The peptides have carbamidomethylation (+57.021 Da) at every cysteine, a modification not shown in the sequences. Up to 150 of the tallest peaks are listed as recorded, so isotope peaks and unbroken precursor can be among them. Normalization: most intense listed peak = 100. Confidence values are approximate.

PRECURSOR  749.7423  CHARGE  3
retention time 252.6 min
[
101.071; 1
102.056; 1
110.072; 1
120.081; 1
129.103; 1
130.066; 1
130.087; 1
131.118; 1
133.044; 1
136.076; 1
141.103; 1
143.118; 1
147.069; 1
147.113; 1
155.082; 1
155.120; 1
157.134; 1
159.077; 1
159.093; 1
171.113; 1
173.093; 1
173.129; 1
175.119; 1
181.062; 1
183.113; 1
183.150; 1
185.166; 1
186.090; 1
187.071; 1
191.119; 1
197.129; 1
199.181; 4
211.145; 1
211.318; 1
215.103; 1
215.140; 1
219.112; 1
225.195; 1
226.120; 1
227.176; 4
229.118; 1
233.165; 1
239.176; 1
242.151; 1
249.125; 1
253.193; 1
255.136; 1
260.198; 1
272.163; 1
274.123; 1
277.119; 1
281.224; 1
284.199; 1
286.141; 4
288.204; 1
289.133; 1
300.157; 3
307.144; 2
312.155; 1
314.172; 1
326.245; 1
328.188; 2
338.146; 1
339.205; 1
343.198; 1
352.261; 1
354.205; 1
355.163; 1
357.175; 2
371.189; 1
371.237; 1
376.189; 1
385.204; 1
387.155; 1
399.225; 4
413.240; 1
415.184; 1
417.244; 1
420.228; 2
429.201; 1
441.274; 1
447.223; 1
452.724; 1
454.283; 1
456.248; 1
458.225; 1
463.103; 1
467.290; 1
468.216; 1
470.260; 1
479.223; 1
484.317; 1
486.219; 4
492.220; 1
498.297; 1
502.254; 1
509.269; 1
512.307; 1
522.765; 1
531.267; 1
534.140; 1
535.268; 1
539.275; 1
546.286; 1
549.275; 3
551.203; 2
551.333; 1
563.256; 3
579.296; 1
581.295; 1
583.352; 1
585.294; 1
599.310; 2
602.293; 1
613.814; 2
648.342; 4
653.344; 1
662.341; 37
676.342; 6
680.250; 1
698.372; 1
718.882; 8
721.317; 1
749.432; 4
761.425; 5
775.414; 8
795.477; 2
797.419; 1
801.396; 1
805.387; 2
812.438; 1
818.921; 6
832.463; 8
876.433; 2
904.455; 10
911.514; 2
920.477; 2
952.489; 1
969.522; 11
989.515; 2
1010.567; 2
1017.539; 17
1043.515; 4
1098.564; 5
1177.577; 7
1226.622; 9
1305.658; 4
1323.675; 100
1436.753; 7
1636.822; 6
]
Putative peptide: ILVDAVAELPGAEHALVELCK
Confidence: high, 99%
Molecular formula: C100H167N25O31S
Calculated mass: 2246.1981 Da
Precursor error: +3.1 ppm
Explained intensity: 69%
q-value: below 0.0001
Species: Toxoplasma gondii
Precursor neutral mass: 2246.205 Da
Peak labels: 1323.675 y12, 662.341 y12 2+, 969.522 y8, 1226.622 y11, 718.882 y13 2+, 832.463 y7, 1436.753 y13, 818.921 y15 2+, 761.425 y6, 1098.564 y9, 286.141 VDA internal, 1305.658 y12-H2O, 227.176 b2, 199.181 a2, 648.342 y5, 399.225 LVDA internal, 549.275 y4, 563.256 PGAEHA internal, 300.157 VAE internal, 307.144 y2, 357.175 DAVA internal, 613.814 y11 2+, 420.228 y3, 328.188 LVD internal, 413.240 VAEL internal, 492.220 PGAEH internal, 952.489 y8-NH3, 653.344 y12-H2O 2+, 512.307 b5, 531.267 y4-H2O, 314.172 AEL internal, 355.163 PGAE internal, 215.103 VD internal, 171.113 AV internal, 484.317 a5, 339.205 LPGA internal, 441.274 b4, 229.118 VE internal, 187.071 DA internal, 326.245 b3, 242.151 AVA internal, 147.113 y1, 226.120 PGA internal, 129.103 y1-H2O, 289.133 y2-H2O, 143.118 AV-CO internal, 183.150 LP-CO internal, 338.146 AEH internal, 130.087 y1-NH3, 155.082 PG internal, 274.123 LC internal, 211.145 LP internal, 284.199 ALV internal, 110.072 imm H, 159.077 DA-CO internal, 133.044 imm C(cam), 102.056 imm E

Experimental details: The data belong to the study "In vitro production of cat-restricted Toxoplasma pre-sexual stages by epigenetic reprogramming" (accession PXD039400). Organisms in this study: Homo sapiens and Toxoplasma gondii RH. Infected human fibroblasts were lysed in cell lysis buffer. Proteins were stacked on a NuPAGE gel and digested in-gel with trypsin. NanoLC-MS/MS used a 200 cm µPAC column, a 360-min gradient and a Q Exactive HF. Conditions of this sample: strain: RH AP2XII-1 mAID / AP2XI-2 mAID; material: infected human foreskin fibroblast cells; genotype: AP2XII-1 and AP2XI-2 conditional double knockdown (auxin-inducible degron); treatment: indole-3-acetic acid (AP2 depletion); time: 48 h; medium: DMEM with 10% fetal bovine serum. The protease here was trypsin. Data acquired on Q Exactive HF.